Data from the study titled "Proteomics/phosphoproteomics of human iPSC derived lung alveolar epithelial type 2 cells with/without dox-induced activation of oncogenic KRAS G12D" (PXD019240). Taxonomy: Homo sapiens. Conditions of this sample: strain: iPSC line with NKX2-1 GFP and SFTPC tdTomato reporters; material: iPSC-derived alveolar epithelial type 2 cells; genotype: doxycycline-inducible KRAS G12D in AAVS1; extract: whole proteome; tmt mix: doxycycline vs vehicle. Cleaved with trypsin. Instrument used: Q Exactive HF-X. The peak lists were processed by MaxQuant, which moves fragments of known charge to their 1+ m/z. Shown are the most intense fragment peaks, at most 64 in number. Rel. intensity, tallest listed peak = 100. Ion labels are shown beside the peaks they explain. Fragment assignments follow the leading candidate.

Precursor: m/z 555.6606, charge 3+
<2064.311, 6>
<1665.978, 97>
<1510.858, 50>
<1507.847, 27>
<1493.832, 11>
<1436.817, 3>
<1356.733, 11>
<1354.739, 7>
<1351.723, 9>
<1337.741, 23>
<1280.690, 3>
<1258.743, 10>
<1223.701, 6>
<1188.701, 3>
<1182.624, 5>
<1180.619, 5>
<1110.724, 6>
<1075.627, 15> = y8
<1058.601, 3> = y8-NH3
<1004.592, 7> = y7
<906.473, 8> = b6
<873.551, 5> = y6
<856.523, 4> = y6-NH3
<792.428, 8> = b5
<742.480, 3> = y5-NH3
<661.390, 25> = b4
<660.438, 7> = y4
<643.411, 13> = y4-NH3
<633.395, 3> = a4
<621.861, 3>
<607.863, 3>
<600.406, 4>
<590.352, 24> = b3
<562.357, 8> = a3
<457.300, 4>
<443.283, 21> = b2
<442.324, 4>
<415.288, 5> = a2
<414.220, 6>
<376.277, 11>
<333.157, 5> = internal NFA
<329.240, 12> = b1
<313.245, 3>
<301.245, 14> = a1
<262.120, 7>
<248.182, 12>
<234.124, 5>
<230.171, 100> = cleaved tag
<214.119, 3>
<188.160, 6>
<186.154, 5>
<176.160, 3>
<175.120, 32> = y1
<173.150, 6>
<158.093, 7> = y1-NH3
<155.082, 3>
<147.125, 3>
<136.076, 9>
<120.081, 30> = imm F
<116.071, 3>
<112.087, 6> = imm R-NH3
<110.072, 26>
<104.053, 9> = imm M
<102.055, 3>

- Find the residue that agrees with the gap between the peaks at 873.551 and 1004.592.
  The observed gap, 131.041, agrees with the residue mass of methionine (M), 131.040.

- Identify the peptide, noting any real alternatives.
  [TMT6plex]-VNFAMNVGK[TMT6plex]AR [near certain]

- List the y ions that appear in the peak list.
  y1, y4, y6, y7 and y8.